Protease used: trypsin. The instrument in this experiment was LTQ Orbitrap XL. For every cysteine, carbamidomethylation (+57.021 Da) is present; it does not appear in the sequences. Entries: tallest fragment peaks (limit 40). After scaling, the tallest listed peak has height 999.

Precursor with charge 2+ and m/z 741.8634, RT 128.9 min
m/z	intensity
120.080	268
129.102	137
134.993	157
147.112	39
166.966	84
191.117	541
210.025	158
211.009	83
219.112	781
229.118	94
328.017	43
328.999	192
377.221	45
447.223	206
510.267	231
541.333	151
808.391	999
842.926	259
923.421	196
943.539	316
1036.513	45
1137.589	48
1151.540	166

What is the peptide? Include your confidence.
AFLDLDPSNPEHK 0.99

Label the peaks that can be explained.
120.080 = imm. F | 129.102 = y1-H2O | 147.112 = y1 | 191.117 = a2 | 219.112 = b2 | 229.118 = internal LD | 447.223 = b4 | 510.267 = y4 | 808.391 = y7 | 923.421 = y8 | 1036.513 = y9 | 1151.540 = y10

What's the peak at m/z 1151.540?
m/z 1151.540 is identified as y10, representing the last 10 residues (DLDPSNPEHK), charge 1+.

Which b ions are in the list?
b2 and b4.